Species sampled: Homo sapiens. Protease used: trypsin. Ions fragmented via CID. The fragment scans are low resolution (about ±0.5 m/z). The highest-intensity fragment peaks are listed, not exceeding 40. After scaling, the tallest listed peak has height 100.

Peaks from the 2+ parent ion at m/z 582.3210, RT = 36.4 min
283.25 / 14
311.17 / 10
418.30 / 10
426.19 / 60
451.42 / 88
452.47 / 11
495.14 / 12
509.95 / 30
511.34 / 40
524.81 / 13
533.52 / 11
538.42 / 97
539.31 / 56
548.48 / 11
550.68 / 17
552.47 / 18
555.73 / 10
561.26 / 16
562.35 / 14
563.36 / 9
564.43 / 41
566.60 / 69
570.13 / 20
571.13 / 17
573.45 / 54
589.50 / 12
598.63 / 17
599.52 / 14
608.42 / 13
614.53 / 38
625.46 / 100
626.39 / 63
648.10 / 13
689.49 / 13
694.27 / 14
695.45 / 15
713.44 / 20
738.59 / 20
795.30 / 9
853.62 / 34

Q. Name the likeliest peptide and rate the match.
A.
#1 FYDLSSK[TMTpro] | firm, 98%

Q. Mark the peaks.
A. 283.25 = a2+, 311.17 = b2+, 426.19 = b3+, 451.42 = y1+, 452.47 = y1+ 13C, 538.42 = y2+, 573.45 = precursor-H2O++, 608.42 = y3-NH3+ or b5-H2O+, 625.46 = y3+, 695.45 = b6-H2O+, 713.44 = b6+, 738.59 = y4+, 853.62 = y5+

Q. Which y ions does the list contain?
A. y1, y2, y3, y4 and y5.